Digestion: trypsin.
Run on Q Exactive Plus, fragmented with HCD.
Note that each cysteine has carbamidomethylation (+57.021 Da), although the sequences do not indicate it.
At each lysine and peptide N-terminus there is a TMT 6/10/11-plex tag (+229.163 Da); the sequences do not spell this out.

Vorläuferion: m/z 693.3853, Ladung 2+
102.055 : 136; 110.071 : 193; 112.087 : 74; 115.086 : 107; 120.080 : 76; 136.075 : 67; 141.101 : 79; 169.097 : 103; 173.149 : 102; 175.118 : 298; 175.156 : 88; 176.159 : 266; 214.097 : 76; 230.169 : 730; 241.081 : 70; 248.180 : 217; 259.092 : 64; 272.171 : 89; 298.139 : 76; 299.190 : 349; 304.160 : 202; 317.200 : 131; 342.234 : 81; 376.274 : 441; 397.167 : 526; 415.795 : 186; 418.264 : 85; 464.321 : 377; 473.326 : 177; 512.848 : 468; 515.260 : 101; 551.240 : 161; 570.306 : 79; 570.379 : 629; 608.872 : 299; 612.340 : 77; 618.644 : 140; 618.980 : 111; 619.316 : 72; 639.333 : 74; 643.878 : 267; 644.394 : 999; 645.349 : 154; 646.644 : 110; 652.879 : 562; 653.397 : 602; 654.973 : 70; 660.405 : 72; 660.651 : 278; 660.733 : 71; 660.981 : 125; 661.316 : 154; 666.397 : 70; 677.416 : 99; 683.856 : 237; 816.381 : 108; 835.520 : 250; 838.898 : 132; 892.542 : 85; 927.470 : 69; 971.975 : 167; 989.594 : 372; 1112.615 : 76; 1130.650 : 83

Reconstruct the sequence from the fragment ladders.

Precursor at m/z 693.3853 and 2+, hence neutral mass 1384.756 Da.

y series | from C-terminus | start H2O + H+ (19.018):
y1 376.274: +357.256 = K(+229.16)
y2 473.326: +97.052 = P
y3 570.379: +97.053 = P
y(n) 835.520: +265.141 = a gap, left open
y(n) 892.542: +57.022 = G
y(n) 989.594: +97.052 = P
From the last y ion up to MH+: 396.17 = S(+79.97) with the terminal +229.16

b series, reading in from the N-terminus, initial value a proton (1.007):
b1 397.167: +396.160 = S(+79.97) with the terminal +229.16
b3 551.240: +154.073 = possibly G + P
b(n) 816.381: +265.141 = a gap, left open
Last b ion to MH+ minus water: 551.37 = a gap, left open

Partial sequence: S(ph)PG[265.141 Da]PPK.

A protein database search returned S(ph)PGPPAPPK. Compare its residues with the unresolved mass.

Gap 265.141 -> PPA (265.143)
The peptide's calculated mass is 1384.752 Da.

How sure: confident
What each peak is:
mz,ion
230.17,cleaved tag
376.27,y1
397.17,b1
418.26,y6++
473.33,y2
551.24,b3
570.38,y3
644.39,prec-H3PO4++
816.38,b6
835.52,y6
892.54,y7
989.59,y8